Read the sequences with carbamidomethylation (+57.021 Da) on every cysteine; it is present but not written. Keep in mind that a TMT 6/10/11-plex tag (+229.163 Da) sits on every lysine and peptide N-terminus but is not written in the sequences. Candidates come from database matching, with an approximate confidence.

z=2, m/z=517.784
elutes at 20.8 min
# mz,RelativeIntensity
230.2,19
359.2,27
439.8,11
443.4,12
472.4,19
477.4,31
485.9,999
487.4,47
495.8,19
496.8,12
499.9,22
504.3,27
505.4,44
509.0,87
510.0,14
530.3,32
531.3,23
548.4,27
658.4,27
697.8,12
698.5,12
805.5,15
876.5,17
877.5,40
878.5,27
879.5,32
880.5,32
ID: M[+15.9949]QNALGR 0.90
Calculated monoisotopic mass: 1033.5542 Da
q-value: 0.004
Source protein: Polypeptide N-acetylgalactosaminyltransferase 5 (GALNT5, Q7Z7M9)
Taxon: Homo sapiens
What each peak is: 530.3 y(5), 658.4 y(6), 505.4 b(2), 487.4 b(2)-H2O, 477.4 a(2), 509.0 p-H2O^2+

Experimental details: The sample was prepared from Homo sapiens. The peptides result from digestion with trypsin. The peptide ions were fragmented by CID; the mass spectrometer was Orbitrap Fusion Lumos. Fragment masses are of low resolution, good to about 0.5 m/z.